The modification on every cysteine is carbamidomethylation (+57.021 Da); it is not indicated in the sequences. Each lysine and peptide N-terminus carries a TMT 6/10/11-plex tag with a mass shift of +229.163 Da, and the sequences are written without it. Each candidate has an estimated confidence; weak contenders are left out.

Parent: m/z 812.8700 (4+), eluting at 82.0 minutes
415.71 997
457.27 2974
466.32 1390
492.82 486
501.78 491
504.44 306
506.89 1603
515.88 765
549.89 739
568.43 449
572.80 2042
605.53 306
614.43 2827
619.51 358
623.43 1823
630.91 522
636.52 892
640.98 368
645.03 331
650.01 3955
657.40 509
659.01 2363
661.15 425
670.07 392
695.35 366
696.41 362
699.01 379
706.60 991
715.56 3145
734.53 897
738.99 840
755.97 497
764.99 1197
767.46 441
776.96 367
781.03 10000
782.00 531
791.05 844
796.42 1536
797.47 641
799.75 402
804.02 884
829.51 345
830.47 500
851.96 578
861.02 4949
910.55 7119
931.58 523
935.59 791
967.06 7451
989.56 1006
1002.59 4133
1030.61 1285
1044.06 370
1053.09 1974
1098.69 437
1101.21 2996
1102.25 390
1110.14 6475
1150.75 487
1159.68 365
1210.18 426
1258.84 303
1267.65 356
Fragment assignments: y17++ at 967.06; y16++ at 910.55; y20++ at 1110.14; y15++ at 861.02; y18++ at 1002.59; b11++ or b4+ at 715.56; y20-H2O++ at 1101.21; b10++ at 659.01; b8++ at 572.80; y19++ at 1053.09; b9++ at 623.43; y14++ at 796.42; b6++ at 466.32; b7+ at 1030.61; b12++ at 764.99; b5++ at 415.71; y13++ at 738.99; b7++ at 515.88; b6+ at 931.58; y11++ at 630.91; b5+ at 830.47; b3+ at 568.43; y22++ at 1210.18; y12++ at 695.35; y21++ at 1159.68; y23++ at 1267.65; b13++ at 829.51
Best match: HNSFDTVNTALVEDSEGLDCAGQHCSR
Assignment confidence: firm
Modifications: only the fixed ones
Elemental formula: C129[13C]4H207N40[15N]O50S2
Theoretical neutral mass: 3247.4461 Da
Precursor error: +1.5 ppm
Matched intensity: 59%
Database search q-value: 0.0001
Protein match: Ankyrin repeat- and BTB/POZ domain-containing protein 3 (ABTB3, A6QL63)
Protein positions: 63-89
Taxon: Homo sapiens
Residues whose order the peaks leave open: H1-S3, G17-R27

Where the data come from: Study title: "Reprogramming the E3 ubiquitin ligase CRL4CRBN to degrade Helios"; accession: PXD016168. Sample species: Homo sapiens. Conditions of this sample: run type: fraction series; strain: Jurkat; material: cells; health: T-cell acute lymphoblastic leukemia cell line; time: 4 hours; tmt channels: vehicle (DMSO) x3, ALV1 1 µM, ALV2 1 µM; fraction: 8. The sample was digested using trypsin. For these measurements the instrument was Orbitrap Fusion Lumos and fragmentation was done by CID. Expect fragment mass errors of up to 0.5 m/z.